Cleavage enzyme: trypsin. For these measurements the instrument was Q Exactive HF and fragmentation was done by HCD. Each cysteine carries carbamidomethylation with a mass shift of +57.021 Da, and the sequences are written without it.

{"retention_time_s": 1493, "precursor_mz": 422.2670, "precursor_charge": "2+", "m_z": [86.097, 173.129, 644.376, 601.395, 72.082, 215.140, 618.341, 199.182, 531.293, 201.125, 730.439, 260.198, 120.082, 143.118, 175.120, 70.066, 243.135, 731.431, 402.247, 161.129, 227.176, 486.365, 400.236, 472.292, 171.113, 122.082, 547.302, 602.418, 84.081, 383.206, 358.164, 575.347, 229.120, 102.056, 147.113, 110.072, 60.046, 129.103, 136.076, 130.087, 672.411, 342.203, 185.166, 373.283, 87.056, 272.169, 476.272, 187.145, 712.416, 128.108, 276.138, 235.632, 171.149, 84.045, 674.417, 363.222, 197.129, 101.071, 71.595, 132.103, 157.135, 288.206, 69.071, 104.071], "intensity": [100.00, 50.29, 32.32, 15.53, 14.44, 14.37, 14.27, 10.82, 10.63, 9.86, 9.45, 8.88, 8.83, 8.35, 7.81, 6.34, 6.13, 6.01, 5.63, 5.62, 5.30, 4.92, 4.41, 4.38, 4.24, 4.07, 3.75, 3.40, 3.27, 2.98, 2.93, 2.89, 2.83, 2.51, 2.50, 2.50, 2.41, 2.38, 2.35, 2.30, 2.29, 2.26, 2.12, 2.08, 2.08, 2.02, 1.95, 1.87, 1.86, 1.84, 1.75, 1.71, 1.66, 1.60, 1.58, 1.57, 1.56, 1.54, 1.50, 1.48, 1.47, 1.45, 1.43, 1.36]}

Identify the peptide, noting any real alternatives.
LEDLLLK (secure)

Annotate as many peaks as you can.
y1: 147.11
y2: 260.20
y3: 373.28
y4: 486.37
y5: 601.40
y6: 730.44
b2: 243.14
b3: 358.16
y1-18: 129.10
y1-17: 130.09
a2: 215.14
internal DLL: 342.20
imm(E-18): 84.05
imm(K-17): 84.08
imm(L/I): 86.10
imm(E): 102.06

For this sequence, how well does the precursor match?
The calculated m/z comes out at 422.2629, for an error of +9.6 ppm.

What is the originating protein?
Lipid transferase CIDEC (CIDEC, Q96AQ7), residues 63 to 69 (not unique: other genes encoding it, 2).

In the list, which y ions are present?
y1, y2, y3, y4, y5 and y6.